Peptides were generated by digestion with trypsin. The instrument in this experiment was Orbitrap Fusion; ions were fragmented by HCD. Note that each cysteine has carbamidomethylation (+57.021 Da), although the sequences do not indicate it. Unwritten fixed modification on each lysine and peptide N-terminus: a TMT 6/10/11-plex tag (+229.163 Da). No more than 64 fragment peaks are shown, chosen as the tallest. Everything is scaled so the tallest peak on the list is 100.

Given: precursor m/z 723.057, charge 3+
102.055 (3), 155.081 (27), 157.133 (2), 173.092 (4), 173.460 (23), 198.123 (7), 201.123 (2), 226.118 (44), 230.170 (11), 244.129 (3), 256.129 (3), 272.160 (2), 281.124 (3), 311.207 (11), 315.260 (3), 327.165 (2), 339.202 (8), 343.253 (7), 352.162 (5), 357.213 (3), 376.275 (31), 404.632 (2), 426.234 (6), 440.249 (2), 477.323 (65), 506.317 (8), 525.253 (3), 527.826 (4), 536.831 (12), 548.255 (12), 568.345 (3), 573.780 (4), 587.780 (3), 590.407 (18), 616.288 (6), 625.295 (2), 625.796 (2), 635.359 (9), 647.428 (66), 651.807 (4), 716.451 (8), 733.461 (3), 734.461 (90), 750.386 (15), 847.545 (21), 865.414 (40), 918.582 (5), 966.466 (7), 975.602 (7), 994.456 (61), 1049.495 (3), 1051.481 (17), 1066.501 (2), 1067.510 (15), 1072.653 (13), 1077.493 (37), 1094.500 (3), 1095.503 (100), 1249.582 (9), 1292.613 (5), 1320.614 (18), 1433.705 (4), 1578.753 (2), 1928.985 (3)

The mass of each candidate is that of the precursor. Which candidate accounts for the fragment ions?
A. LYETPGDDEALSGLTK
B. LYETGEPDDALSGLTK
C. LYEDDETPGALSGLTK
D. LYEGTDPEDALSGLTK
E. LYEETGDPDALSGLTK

C, LYEDDETPGALSGLTK. The b and y ion matches total 13 for A, 13 for B, 20 for C, 13 for D and 13 for E.

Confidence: 99%
Matched peaks: b7 1095.503 | y5 734.461 | y4 647.428 | y2 477.323 | b6 994.456 | PGA internal 226.118 | b5 865.414 | b7-H2O 1077.493 | y1 376.275 | PG internal 155.081 | y6 847.545 | y3 590.407 | b10 1320.614 | b4 750.386 | a7 1067.510 | y9 1072.653 | y9²⁺ 536.831 | whole tag 230.170 | b3 635.359 | b9 1249.582 | b2 506.317 | y5-H2O 716.451 | PGAL internal 339.202 | a6 966.466 | y8 975.602 | b1 343.253 | PGALS internal 426.234 | a10 1292.613 | y7 918.582 | b11 1433.705 | y9-H2O²⁺ 527.826 | TPG internal 256.129 | E immonium 102.055 | a1 315.260 | ALS internal 272.160 | TPGA internal 327.165 | LS internal 201.123